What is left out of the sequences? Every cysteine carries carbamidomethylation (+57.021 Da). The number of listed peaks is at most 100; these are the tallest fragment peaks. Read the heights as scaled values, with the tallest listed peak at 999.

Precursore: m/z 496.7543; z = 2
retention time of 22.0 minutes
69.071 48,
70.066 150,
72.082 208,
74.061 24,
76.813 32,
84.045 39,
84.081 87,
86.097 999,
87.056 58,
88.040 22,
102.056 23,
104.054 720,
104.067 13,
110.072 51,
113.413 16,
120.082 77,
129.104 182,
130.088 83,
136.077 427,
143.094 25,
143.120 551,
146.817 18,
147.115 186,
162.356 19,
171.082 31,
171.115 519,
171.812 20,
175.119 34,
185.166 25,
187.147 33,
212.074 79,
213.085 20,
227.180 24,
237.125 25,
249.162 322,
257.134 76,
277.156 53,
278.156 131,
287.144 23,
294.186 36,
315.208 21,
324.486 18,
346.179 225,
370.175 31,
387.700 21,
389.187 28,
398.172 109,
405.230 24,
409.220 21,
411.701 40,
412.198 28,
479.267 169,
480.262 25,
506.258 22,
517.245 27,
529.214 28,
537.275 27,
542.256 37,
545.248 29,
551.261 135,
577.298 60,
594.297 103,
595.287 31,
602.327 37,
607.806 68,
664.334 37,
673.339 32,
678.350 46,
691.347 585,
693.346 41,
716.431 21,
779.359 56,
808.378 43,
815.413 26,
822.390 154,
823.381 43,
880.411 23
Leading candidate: AVMPDGQFK
Confidence in the match: very strong, 99%
PTMs: none
Calculated monoisotopic mass: 991.4797 Da
Error: +14.4 ppm
Bonds covered: 6 of 8
Cleavage: one end was not made by the enzyme
Stretches of unproven order: A1-V2, G6-Q7
Annotated peaks:
P immonium	70.066
V immonium	72.082
Q-17 immonium	84.045
K-17 immonium	84.081
D immonium	88.040
M immonium	104.054
F immonium	120.082
y1-18	129.104
y1-17	130.088
a2	143.120
y1	147.115
b2	171.115
y2-17	277.156
y2	294.186
y6^2	346.179
int PDGQ	398.172
y7^2	411.701
y4	479.267
y5	594.297
y6-18	673.339
y6	691.347
y7	822.390

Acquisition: The origin of the sample is Homo sapiens. Recorded for this sample: strain: HK-2; material: cells. Protein cleavage by trypsin. Instrument: Q Exactive; fragmentation: HCD.